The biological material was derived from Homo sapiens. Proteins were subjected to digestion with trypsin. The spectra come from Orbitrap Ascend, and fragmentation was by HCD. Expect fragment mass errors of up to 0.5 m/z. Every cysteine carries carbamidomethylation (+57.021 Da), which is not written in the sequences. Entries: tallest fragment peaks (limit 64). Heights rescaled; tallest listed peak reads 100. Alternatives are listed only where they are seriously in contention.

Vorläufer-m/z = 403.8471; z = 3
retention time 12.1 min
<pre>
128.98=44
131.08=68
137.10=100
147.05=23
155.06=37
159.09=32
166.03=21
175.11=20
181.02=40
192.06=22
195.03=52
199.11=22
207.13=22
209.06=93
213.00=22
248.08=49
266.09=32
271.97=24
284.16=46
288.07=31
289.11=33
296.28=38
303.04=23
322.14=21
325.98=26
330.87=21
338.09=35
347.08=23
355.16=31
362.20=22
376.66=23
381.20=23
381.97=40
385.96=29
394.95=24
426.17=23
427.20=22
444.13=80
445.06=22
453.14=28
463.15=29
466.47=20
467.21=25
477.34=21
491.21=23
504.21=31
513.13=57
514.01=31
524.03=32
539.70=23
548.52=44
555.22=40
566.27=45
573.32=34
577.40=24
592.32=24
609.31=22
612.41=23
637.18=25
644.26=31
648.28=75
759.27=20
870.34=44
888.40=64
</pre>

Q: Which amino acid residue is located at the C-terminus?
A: Lysine (K)

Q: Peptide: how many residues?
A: 10 residues in total.

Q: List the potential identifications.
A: {"LAHEDAECEK[Label:13C(6)15N(2)]": "99%"}

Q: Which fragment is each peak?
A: 137.10 (y1-H2O) | 444.13 (y3) | 888.40 (y7) | 513.13 (y8^2) | 284.16 (y2) | 566.27 (b5) | 155.06 (y1) | 573.32 (y4) | 644.26 (y5) | 637.18 (b6) | 426.17 (y3-H2O) | 445.06 (y3 M+1) | 322.14 (b3) | 759.27 (y6)

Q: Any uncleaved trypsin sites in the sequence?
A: Zero missed sites.

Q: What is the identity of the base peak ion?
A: The ion y1-H2O gives the peak at m/z 137.10; it corresponds to the last residue (K), charge 1+ after loss of water.

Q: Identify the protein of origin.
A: ATP-binding cassette sub-family F member 2 (ABCF2, Q9UG63), residues 179 to 188.